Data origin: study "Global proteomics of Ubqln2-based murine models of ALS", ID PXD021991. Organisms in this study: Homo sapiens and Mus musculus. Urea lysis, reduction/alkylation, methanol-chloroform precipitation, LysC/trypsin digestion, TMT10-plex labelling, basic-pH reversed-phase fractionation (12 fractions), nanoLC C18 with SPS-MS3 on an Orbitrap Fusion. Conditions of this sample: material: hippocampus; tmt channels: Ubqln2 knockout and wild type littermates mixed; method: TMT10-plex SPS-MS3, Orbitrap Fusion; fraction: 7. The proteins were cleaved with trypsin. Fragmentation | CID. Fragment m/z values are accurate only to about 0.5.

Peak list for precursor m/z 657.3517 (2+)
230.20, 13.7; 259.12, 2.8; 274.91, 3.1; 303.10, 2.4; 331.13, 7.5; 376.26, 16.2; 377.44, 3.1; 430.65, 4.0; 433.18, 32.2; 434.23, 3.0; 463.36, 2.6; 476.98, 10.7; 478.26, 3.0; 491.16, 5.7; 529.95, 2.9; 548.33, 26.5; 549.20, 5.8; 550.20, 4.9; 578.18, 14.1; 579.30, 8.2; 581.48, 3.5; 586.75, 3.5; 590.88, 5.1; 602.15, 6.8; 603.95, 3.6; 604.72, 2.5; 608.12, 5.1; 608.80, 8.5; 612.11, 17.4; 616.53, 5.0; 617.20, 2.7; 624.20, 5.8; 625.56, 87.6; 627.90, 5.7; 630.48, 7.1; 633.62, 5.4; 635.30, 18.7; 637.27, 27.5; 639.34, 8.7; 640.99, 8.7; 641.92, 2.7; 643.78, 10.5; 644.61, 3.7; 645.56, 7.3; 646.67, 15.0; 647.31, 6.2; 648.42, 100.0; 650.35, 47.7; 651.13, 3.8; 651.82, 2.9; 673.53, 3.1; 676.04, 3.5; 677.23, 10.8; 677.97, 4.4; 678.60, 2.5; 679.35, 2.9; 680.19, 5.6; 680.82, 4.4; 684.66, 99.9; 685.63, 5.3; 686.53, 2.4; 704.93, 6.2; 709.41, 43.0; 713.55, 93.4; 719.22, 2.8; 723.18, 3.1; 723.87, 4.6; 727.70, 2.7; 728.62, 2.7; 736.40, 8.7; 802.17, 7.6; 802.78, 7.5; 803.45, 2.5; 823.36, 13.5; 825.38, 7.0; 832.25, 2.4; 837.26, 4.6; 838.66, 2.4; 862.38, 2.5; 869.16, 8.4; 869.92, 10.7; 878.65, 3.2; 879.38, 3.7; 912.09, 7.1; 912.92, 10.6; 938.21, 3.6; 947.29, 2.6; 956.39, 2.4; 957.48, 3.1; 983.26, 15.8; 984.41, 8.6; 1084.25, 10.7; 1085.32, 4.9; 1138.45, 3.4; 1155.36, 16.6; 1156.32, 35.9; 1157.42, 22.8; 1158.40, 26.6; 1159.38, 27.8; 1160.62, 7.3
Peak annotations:
p-18^2: 648.42
y3: 637.27
y1: 376.26
y6: 983.26
b3: 578.18
y5: 823.36
b4: 677.23
y4: 736.40
y6 13C: 984.41
b1: 331.13
b2: 491.16
b5: 837.26
y1 13C: 377.44
a1: 303.10
Ranked matches:
1. [+229.1629]-TC[+57.0215]SVC[+57.0215]TK[+229.1629], probable, 95%
Formula: C48[13C]8H98N12[15N]2O17S2
Theoretical neutral mass: 1312.6885 Da
Matched intensity: 20%
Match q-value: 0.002
Observed mass: 1312.689 Da